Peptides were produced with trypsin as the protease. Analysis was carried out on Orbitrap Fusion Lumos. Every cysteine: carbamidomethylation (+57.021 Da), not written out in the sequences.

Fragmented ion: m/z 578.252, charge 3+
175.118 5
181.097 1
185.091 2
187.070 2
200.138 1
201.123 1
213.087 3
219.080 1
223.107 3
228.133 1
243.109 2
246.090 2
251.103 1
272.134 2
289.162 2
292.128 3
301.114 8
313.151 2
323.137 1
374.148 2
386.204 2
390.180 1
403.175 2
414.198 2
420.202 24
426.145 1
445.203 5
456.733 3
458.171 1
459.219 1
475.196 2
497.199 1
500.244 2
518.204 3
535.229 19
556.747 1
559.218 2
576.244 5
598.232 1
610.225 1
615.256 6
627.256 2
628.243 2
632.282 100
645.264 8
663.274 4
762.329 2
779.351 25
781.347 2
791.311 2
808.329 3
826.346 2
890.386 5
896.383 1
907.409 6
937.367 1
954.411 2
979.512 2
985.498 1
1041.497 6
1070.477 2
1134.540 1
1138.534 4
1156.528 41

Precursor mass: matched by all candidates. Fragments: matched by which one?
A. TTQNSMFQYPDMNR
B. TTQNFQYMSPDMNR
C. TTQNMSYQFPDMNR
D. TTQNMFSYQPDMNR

Answer: C

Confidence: secure, 99%
Ion assignments: 175.118 y1, 289.162 y2, 420.202 y3, 535.229 y4, 632.282 y5, 779.351 y6, 390.180 y6^2, 907.409 y7, 1070.477 y8, 445.203 b4, 576.244 b5, 663.274 b6, 826.346 b7, 272.134 y2-NH3, 403.175 y3-NH3, 518.204 y4-NH3, 615.256 y5-NH3, 762.329 y6-NH3, 890.386 y7-NH3, 185.091 b2-H2O, 313.151 b3-H2O, 559.218 b5-NH3, 645.264 b6-H2O, 808.329 b7-H2O, 937.367 b8-NH3, 213.087 internal-PD, 219.080 internal-MS, 223.107 internal-SY-CO, 243.109 internal-QN, 246.090 internal-NM, 251.103 internal-SY, 292.128 internal-YQ, 374.148 internal-QNM, 458.171 internal-PDMN, 475.196 internal-TQNM